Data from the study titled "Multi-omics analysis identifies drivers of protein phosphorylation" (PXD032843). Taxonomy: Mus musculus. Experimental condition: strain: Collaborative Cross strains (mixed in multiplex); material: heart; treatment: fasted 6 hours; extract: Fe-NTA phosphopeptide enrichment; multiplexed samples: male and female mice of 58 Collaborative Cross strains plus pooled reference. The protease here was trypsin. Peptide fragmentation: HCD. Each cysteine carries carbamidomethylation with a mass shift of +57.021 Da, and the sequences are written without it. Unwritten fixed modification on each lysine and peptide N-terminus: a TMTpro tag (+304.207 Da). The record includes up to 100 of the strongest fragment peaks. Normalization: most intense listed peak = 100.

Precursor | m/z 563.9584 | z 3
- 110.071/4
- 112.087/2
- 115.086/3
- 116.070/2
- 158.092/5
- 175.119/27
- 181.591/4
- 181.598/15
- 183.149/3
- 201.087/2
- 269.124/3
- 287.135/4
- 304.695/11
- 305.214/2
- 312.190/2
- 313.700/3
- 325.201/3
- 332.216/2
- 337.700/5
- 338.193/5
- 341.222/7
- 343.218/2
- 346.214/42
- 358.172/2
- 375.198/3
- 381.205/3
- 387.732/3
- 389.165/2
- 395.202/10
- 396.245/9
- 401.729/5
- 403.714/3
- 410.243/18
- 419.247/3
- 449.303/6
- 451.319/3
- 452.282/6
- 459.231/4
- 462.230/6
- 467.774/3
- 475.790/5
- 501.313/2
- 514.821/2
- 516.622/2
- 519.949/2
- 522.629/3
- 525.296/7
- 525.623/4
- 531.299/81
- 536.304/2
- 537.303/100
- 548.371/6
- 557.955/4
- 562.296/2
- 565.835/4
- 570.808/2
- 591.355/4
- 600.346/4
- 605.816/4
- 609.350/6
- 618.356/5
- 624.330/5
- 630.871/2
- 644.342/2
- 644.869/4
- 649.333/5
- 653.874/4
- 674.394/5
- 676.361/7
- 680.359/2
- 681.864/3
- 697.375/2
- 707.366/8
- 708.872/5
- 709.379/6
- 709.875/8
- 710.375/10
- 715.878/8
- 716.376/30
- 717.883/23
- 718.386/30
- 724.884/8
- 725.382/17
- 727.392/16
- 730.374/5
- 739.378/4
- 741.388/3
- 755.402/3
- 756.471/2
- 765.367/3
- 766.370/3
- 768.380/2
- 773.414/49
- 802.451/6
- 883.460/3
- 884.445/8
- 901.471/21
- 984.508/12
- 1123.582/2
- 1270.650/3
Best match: FRT[Phospho]QPITSAER
How sure: near certain, 99%
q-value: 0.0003
Precursor neutral mass: 1688.853 Da
What each peak is:
531.299 → parent-H3PO4+++
773.414 → y7
346.214 → b3-H3PO4++
175.119 → y1
901.471 → y8
410.243 → b4-H3PO4++
984.508 → y9-H3PO4
304.695 → b2++
395.202 → b3++
884.445 → y8-NH3
676.361 → y6
609.350 → b8-H3PO4++
452.282 → b1
462.230 → y4
649.333 → b8-H2O++
158.092 → y1-NH3
557.955 → parent-H2O+++
605.816 → b7-H2O++
565.835 → b7-H3PO4++
287.135 → y2-NH3
459.231 → b4++
591.355 → b2-NH3
644.869 → b9-H3PO4++
755.402 → y7-H2O
375.198 → y3
883.460 → y8-H2O
358.172 → y3-NH3
389.165 → int TSAE
201.087 → int AE
112.087 → imm(R-NH3)
305.214 → whole tag
312.190 → int PIT
570.808 → y10-H3PO4++